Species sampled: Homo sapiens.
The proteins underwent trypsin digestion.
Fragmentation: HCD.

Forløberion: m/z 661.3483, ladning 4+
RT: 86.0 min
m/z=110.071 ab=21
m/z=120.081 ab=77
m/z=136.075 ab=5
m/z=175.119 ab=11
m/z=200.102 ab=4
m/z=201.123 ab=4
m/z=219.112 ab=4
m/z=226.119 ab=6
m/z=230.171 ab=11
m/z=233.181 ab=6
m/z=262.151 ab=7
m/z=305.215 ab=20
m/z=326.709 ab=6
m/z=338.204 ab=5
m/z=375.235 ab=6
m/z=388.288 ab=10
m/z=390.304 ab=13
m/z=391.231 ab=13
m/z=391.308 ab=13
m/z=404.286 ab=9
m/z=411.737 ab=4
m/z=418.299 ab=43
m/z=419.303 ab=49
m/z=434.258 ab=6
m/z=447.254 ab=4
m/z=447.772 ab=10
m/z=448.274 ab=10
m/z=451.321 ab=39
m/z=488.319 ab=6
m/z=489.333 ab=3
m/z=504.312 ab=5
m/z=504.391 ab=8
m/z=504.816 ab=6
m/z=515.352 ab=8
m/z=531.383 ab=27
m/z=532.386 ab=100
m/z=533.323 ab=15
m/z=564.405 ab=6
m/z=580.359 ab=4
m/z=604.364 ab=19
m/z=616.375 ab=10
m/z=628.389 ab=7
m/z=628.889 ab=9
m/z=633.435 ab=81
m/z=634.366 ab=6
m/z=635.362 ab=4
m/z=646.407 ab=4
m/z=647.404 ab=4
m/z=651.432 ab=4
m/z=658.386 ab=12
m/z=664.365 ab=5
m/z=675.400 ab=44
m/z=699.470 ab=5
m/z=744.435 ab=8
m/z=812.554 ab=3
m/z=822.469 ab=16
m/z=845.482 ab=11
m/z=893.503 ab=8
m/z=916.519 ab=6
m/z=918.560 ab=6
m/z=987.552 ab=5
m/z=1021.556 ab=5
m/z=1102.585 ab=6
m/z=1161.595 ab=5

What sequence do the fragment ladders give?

Precursor m/z = 661.3483, charge = 4+, neutral mass = 2641.364 Da.

y ions: C-terminus first, starting mass water plus a proton (19.018):
y1 175.119: +156.101 = R
y2 262.151: +87.032 = S
y3 375.235: +113.084 = L/I
y4 488.319: +113.084 = L/I
y5 616.375: +128.056 = Q
y6 744.435: +128.060 = Q
y7 845.482: +101.047 = T
y8 916.519: +71.037 = A
y9 987.552: +71.033 = A
y10 1102.585: +115.033 = D
MH+ exceeds the last y ion by 1539.79, corresponding to a gap that this step does not resolve

The b-ion series, read from the N-terminus, with a start of 1.007 (one proton):
b1 434.258: +433.251 = E with the terminal +304.21
b2 533.323: +99.065 = V
b3 604.364: +71.041 = A
b4 675.400: +71.036 = A
b5 822.469: +147.069 = F
b6 893.503: +71.034 = A
b7 1021.556: +128.053 = Q

Joining the ladders at b 1021.556 and y 1102.585: 519.24 = a gap that this step does not resolve

So far the sequence reads (tmtpro)-EVAAFAQ<gap 519.24>DAATQQLLSR, with masses in place of the unread parts. Each L may be isoleucine.

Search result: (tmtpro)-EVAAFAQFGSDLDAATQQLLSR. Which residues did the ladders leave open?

519.24 Da is FGSDL, whose residues add up to 519.233.
The peptide's calculated mass is 2641.367 Da.

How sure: 0.99
Assigned peaks: F immonium at 120.081 | y1 at 175.119 | y2 at 262.151 | cleaved tag at 305.215 | y3 at 375.235 | b1 at 434.258 | y4 at 488.319 | b2 at 533.323 | b3 at 604.364 | y5 at 616.375 | a4 at 647.404 | b4 at 675.400 | y6 at 744.435 | b5 at 822.469 | y7 at 845.482 | b6 at 893.503 | y8 at 916.519 | y9 at 987.552 | b7 at 1021.556 | y10 at 1102.585